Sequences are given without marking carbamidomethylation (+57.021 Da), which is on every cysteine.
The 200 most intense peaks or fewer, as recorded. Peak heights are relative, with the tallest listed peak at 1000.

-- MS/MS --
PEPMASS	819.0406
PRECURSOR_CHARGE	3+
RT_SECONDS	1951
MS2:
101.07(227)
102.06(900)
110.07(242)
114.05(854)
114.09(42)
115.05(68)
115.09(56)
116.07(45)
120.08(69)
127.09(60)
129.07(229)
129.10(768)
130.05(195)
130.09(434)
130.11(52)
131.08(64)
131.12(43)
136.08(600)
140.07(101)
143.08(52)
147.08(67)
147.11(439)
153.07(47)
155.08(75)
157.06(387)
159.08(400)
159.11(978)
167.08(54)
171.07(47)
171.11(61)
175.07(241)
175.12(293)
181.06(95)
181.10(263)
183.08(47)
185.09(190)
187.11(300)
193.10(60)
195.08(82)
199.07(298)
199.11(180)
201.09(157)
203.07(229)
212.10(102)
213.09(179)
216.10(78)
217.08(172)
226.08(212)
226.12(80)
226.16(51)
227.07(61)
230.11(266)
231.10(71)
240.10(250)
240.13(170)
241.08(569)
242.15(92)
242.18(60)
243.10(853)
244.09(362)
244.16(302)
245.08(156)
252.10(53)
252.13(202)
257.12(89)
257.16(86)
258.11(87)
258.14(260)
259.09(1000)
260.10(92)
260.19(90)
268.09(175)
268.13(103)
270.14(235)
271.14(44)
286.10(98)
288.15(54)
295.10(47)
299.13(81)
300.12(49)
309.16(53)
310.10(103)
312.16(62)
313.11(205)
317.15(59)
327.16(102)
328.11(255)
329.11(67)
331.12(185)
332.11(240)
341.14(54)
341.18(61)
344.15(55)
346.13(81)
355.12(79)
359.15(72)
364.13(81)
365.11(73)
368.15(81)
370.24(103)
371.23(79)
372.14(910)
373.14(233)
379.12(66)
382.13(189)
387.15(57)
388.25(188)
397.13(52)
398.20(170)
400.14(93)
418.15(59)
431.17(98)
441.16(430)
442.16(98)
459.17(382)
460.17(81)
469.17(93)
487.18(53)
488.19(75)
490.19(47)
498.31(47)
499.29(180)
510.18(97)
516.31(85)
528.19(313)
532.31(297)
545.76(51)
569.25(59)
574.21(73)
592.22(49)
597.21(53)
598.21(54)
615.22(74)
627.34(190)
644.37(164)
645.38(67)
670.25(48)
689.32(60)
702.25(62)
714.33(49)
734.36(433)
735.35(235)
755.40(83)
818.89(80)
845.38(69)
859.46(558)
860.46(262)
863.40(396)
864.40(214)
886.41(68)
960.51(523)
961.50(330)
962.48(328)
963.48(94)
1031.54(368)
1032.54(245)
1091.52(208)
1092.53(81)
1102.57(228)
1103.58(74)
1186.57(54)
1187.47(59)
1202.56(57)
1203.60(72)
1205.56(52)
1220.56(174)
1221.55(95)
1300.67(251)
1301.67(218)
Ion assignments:
y1 +K 147.11
y2 +L 260.19
y3 +Q 388.25
y4 +Q 516.31
y5 +Q 644.37
y7 +SQ 859.46
y8 +T 960.51
y9 +A 1031.54
y10 +A 1102.57
y12 +PT 1300.67
b1 +[+42.0106]-A 114.05
b2 +E 243.10
b3 +E 372.14
b4 +S 459.17
y1-H2O 129.10
y1-NH3 130.09
y2-H2O 242.18
y3-H2O 370.24
y3-NH3 371.23
y4-NH3 499.29
y5-NH3 627.34
y6-NH3 755.40
b4-H2O 441.16
b5-H2O 528.19
b6-H2O 615.22
b7-H2O 702.25
a3 344.15
a4 431.17
internal PTA-H2O 252.13
internal PTA 270.14
internal TSQ-H2O 299.13
internal TSQ 317.15
internal EES-H2O 328.11
internal PTAA 341.18
internal EES 346.13
internal SSSP 359.15
immonium Q 101.07
immonium E 102.06
y1-H2O isotope 130.11
internal EES-H2O isotope 329.11
b4-H2O isotope 442.16
b4 isotope 460.17
y5 isotope 645.38
y7 isotope 860.46
y10 isotope 1103.58
y12 isotope 1301.67
Match: [+42.0106]-AEESSSSSSSSSPTAATSQQQQLK
Probability: 0.99
PTMs: acetylation on the N-terminus
Elemental formula: C96H159N29O46
Precursor error: +0.2 ppm
Share of listed intensity explained: 39%
Species: Homo sapiens

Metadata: The sample was taken from Homo sapiens. Experimental condition: strain: HUVEC (primary human umbilical vein endothelial cells); material: endothelial cells; treatment: interleukin 1-beta; extract: cytoplasmic fraction; method: Q Exactive, data-dependent acquisition, label-free. MS2 fragmentation method: HCD.